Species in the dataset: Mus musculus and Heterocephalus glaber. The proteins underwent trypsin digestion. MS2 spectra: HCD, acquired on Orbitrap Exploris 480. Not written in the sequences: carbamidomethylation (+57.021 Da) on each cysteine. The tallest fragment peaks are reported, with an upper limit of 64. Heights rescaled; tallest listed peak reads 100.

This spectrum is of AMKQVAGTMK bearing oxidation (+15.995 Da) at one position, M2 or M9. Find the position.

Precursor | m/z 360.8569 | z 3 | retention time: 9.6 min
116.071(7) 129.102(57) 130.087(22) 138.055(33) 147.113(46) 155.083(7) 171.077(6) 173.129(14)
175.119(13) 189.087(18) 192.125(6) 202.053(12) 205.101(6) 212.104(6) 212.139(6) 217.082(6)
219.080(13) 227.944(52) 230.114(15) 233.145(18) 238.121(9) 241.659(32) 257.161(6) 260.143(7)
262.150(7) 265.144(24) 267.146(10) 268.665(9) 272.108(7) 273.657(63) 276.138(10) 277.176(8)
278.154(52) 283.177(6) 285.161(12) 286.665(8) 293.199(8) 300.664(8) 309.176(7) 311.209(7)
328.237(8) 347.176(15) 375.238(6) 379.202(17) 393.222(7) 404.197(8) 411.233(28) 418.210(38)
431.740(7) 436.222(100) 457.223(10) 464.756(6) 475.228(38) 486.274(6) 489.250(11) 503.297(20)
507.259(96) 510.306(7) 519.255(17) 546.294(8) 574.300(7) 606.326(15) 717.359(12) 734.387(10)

The peptide is AM(ox)KQVAGTMK, with the modification on M2. Supporting ion data: y2 at 278.154, y4 at 436.222 and y5 at 507.259. Fit: M2, not M9.

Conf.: 0.99
Explained peaks:
129.102,y1-H2O
130.087,y1-NH3
147.113,y1
155.083,b2-CH4SO
212.104,internal AGT-H2O
219.080,b2
230.114,internal AGT
238.121,b4^2
257.161,internal KQ
260.143,y2-H2O
276.138,internal M(ox)K
278.154,y2
283.177,b3-CH4SO
347.176,b3
379.202,y3
404.197,internal M(ox)KQ
411.233,b4-CH4SO
418.210,y4-H2O
431.740,y8^2
436.222,y4
457.223,b4-H2O
475.228,b4
489.250,y5-H2O
507.259,y5
510.306,b5-CH4SO
574.300,b5
606.326,y6
717.359,y7-NH3
734.387,y7